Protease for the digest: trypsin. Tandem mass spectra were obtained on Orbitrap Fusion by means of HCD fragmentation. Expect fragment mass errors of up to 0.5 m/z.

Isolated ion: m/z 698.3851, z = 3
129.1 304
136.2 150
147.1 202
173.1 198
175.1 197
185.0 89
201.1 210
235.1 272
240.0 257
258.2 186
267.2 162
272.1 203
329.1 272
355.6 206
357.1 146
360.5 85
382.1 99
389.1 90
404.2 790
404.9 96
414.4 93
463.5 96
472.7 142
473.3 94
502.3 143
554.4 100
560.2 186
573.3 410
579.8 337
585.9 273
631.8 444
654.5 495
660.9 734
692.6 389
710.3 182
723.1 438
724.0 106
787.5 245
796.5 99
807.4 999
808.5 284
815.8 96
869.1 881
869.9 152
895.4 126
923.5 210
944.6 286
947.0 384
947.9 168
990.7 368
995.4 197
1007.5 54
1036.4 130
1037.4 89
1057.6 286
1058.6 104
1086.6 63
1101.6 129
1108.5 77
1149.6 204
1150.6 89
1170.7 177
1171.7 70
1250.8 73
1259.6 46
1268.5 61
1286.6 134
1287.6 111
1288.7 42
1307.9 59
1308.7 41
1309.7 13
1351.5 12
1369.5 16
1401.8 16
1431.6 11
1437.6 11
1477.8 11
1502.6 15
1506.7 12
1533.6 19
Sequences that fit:
1. LSGVYEHHILHPHALLTR | 0.99
Modifications: none; Chemical formula: C96H149N29O24; Calculated monoisotopic mass: 2092.1330 Da; Precursor mass error: +0.2 ppm; Explained intensity: 76%; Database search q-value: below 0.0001
Fragment assignments: imm. Y 136.2, a2 173.1, y1 175.1, b2 201.1, b3-H2O 240.0, b3 258.2, a4 329.1, y6^2+ 355.6, b4 357.1, y3 389.1, y7^2+ 404.2, y8^2+ 472.7, y4 502.3, y5 573.3, y14^3+ 579.8, y10^2+ 585.9, y16^3+ 631.8, y11^2+ 654.5, y17^3+ 660.9, y6 710.3, y12^2+ 723.1, y13^2+ or b14-H2O^2+ 787.5, b14^2+ 796.5, y7 807.4, y7 isotope 808.5, y14^2+ 869.1, a8 895.4, b8 923.5, y8 944.6, y16^2+ 947.0, y17^2+ 990.7, b9 1036.4, b9 isotope 1037.4, y9 1057.6, y9 isotope 1058.6, b10 1149.6, b10 isotope 1150.6, y10 1170.7, y10 isotope 1171.7, b11-H2O 1268.5, b11 1286.6, b11 isotope 1287.6, y11 1307.9, y11 isotope 1308.7